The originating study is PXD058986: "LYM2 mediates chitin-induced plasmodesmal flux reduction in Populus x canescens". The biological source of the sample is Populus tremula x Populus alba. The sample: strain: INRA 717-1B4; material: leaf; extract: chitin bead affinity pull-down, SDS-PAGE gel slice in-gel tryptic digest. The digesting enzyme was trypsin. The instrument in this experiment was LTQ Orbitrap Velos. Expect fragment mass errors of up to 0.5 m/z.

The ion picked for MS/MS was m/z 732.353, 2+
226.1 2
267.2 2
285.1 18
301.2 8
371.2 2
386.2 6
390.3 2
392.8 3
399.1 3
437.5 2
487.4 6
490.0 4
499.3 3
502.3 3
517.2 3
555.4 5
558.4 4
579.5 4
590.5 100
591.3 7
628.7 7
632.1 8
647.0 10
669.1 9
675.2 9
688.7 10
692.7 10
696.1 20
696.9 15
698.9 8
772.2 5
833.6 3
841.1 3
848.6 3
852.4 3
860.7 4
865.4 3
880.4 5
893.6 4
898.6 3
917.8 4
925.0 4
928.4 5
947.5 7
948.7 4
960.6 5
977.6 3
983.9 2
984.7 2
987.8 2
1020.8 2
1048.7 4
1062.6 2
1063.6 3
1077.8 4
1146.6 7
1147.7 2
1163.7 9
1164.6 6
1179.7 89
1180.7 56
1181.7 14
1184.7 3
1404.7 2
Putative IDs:
1) NGIPYM[Oxidation]GEVWPGK, 98%
PTMs: oxidation on M6; Calculated mass: 1462.6915 Da; Share of listed intensity explained: 60%; Cleavages seen: 5 of 12; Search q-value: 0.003; Stretches of unproven order: N1-G2, P4-M6, G7-V9, P11-K13
Peak identities: b(3)-H2O = 267.2; b(3) = 285.1; y(3) = 301.2; y(4) = 487.4; a(5) = 517.2; y(10)++ = 590.5; y(11)++ = 647.0; b(6)-NH3 or y(12)++ = 675.2; b(6) = 692.7; b(9)-NH3 = 960.6; b(9) = 977.6; b(10)-NH3 = 1146.6; b(10)-NH3 isotope = 1147.7; b(10) = 1163.7; b(10) isotope = 1164.6; y(10) = 1179.7; y(10) isotope = 1180.7